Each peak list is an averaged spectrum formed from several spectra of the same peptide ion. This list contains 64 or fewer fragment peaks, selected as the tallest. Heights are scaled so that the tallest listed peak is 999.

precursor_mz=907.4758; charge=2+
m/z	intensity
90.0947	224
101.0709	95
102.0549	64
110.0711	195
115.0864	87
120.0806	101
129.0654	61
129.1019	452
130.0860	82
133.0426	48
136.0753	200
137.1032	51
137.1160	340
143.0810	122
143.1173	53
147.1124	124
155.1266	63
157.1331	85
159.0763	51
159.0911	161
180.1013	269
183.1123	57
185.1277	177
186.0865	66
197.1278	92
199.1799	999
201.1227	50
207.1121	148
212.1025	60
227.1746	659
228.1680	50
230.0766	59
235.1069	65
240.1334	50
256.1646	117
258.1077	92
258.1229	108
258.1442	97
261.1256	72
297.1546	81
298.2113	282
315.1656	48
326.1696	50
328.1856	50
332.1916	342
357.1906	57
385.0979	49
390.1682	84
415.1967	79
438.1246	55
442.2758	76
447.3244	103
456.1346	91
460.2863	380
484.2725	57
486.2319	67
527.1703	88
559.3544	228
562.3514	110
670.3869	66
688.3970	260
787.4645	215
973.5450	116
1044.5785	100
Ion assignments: y(1) 147.1124 | y(3) 332.1916 | y(4) 460.2863 | y(5) 559.3544 | y(6) 688.3970 | y(7) 787.4645 | y(8) 973.5450 | y(9) 1044.5785 | b(2) 227.1746 | b(3) 298.2113 | b(5) 484.2725 | y(1)-H2O 129.1019 | y(1)-NH3 130.0860 | y(2)-NH3 258.1442 | y(3)-NH3 315.1656 | y(4)-H2O 442.2758 | y(6)-H2O 670.3869 | a(2) 199.1799 | int. AA-CO 115.0864 | int. AA 143.0810 | int. IA-CO 157.1331 | int. IA 185.1277 | int. GQ 186.0865 | int. VK 228.1680 | int. DN 230.0766 | int. IAA 256.1646 | int. AAD 258.1077 | int. AW 258.1229 | int. VEV 328.1856 | int. AWV 357.1906 | int. WVE 415.1967 | int. AWVE 486.2319 | immonium Q 101.0709 | immonium E 102.0549 | immonium W 159.0911
Leading candidate: IIAADNGDAWVEVKGQK
Reliability: near certain
Also possible: n/a
Mods: none; Molecular formula: C80H128N22O26; Calculated mass: 1812.9370 Da; Bonds covered: 11 of 16; Protein: Chaperone protein DnaK (dnaK, P0A6Y8); Protein positions: 93-109

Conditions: The specimen is from Escherichia coli. The spectra were recorded with HCD fragmentation.